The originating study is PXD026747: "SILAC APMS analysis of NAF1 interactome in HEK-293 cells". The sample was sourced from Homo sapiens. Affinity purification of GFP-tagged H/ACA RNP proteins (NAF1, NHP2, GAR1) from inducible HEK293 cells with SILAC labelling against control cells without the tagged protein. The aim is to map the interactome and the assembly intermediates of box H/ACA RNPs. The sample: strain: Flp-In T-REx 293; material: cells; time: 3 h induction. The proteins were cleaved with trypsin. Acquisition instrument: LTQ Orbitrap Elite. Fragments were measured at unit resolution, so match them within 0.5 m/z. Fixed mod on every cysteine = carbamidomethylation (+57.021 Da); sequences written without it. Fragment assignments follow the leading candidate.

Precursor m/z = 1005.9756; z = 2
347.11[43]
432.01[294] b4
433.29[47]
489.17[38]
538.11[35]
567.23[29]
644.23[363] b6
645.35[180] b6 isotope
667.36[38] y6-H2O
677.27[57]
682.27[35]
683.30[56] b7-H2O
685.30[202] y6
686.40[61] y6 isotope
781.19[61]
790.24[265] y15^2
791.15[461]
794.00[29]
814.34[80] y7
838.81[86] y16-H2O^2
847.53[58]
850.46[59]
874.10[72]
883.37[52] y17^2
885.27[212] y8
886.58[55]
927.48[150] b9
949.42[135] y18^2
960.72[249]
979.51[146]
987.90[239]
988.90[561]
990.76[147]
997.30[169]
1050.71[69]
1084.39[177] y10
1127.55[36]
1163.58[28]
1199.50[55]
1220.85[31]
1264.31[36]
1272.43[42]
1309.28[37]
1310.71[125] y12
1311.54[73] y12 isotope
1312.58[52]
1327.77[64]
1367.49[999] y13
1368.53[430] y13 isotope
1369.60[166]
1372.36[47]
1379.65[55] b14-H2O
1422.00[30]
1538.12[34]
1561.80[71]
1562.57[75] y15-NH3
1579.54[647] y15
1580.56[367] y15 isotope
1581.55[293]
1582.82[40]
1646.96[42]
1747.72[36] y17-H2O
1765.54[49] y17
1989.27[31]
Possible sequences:
  IK[Label:2H(4)]ADPDGPEAQAEACSGER[Label:13C(6)] - 0.99
PTMs: a SILAC label on K2 and a heavy SILAC label on R19
Formula: C74[13C]6H125[2H]4N25O33S
Mass error: +0.4 ppm
Matched intensity: 58%
Order not fixed by the main ion series: A3-D4, P5-D6, P8-E9, A10-Q11, A14-R19